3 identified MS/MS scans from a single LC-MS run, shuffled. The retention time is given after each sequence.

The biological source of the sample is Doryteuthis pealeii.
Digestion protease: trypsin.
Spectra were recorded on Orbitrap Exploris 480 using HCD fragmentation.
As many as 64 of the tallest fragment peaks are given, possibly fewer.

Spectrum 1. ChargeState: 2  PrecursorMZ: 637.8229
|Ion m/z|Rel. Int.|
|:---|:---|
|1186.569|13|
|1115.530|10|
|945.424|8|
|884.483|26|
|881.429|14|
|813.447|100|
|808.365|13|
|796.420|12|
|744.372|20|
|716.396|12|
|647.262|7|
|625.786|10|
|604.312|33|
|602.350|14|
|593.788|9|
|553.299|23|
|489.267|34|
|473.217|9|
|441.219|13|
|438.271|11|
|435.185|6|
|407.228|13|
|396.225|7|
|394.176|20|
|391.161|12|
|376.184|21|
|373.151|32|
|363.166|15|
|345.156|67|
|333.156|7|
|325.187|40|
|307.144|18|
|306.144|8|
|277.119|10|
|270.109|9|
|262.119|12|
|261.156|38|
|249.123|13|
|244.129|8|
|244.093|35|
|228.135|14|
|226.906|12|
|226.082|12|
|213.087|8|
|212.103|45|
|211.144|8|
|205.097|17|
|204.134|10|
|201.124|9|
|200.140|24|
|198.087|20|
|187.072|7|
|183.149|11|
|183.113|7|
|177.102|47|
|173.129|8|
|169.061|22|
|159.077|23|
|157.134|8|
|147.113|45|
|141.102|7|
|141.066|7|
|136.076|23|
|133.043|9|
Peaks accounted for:
147.113	y1+ +K
261.156	y2+ +N
376.184	y3+ +D
489.267	y4+ +L
602.350	y5+ +I
716.396	y6+ +N
813.447	y7+ +P
407.228	y7++
884.483	y8+ +A
187.072	b2+ +EG
244.093	b3+ +G
391.161	b4+ +F
244.129	y2-NH3+
796.420	y7-NH3+
169.061	b2-H2O+
226.082	b3-H2O+
373.151	b4-H2O+
159.077	a2+
363.166	a4+
262.119	internal-GGF
325.187	internal-PNI
333.156	internal-GGFA
396.225	internal-APNI
438.271	internal-PNIL
553.299	internal-PNILD
Ranking:
- EGGFAPNILDNK - almost certain
Recorded at 55.1 min

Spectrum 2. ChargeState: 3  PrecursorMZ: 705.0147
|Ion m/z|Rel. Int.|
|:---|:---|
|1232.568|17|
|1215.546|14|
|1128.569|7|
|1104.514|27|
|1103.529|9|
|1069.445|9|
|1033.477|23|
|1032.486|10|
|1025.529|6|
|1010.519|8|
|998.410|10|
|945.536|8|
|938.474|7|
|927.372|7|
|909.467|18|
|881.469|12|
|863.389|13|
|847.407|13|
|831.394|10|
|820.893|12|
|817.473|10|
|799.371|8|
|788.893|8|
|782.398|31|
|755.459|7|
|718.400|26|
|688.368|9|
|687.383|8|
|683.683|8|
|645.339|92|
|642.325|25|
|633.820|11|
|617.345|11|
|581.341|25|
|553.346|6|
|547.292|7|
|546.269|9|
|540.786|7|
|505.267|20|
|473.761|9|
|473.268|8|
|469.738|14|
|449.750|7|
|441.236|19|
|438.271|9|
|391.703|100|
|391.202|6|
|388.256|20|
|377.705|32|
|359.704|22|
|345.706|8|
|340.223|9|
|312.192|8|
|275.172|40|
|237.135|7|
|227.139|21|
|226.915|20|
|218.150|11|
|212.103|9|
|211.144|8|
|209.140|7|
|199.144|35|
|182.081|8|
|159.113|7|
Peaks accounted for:
218.150	y2+ +AK
275.172	y3+ +G
388.256	y4+ +I
687.383	y7+ +GNQ
847.407	y8+ +C[Carbamidomethyl]
1033.477	y10+ +GQ[Deamidated]
1104.514	y11+ +A
1232.568	y12+ +Q
546.269	b4+
645.339	b5+ +V
782.398	b6+ +H
391.703	b6++
881.469	b7+ +V
441.236	b7++
505.267	b8++ +Q
540.786	b9++ +A
633.820	b11++ +GQ[Deamidated]
799.371	b14++ +C[Carbamidomethyl]GN
863.389	b15++ +Q
1215.546	y12-NH3+
581.341	b5-CH4SO+
718.400	b6-CH4SO+
817.473	b7-CH4SO+
617.345	a5+
683.683	prec-CH4SO+++
209.140	internal-VH-CO
237.135	internal-VH
Ranking:
- M[Oxidation]REIVHVQAGQ[Deamidated]C[Carbamidomethyl]GNQIGAK - highly likely
Recorded at 30.6 min

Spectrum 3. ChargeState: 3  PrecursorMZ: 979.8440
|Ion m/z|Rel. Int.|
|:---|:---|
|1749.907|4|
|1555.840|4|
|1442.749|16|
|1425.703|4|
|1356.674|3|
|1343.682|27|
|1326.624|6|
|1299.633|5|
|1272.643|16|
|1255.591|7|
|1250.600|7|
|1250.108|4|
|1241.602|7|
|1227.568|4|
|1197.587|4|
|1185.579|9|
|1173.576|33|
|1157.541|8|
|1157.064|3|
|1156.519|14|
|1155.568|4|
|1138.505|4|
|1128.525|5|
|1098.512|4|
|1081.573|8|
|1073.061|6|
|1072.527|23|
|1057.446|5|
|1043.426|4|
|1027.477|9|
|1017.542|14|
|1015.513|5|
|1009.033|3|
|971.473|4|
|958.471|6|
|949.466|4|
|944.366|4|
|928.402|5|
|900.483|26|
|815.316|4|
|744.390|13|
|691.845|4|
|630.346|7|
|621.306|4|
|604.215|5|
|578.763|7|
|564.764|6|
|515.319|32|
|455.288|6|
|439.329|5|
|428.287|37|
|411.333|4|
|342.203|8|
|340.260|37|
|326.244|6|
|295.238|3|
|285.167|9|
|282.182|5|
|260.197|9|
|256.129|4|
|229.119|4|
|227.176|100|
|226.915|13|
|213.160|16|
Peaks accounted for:
260.197	y2+ +LK
428.287	y4+ +PA
515.319	y5+ +S
630.346	y6+ +D
744.390	y7+ +N
900.483	y9+ +GV
1015.513	y10+ +D
1072.527	y11+ +G
1173.576	y12+ +T
1272.643	y13+ +V
1343.682	y14+ +A
1442.749	y15+ +V
1555.840	y16+ +I
1749.907	y18+ +GH
1017.542	y20++ +RQ
1081.573	y21++ +Q
1157.064	y22++ +C[Trioxidation]
1185.579	y23++ +G
1250.108	y24++ +E
1299.633	y25++ +V
227.176	b2+ +LI
340.260	b3+ +I
439.329	b4+ +V
691.845	b12++
1155.568	y12-H2O+
1009.033	y20-NH3++
1073.061	y21-NH3++
411.333	a4+
213.160	internal-IV
229.119	internal-VE
256.129	internal-SPA
282.182	internal-PAL
285.167	internal-QR
326.244	internal-IIV
342.203	internal-IVE
455.288	internal-IIVE
1250.600	y24++ 13C
Ranking:
- LIIVEGC[Trioxidation]QRQGHIVAVTGDGVNDSPALK - highly likely
Recorded at 58.1 min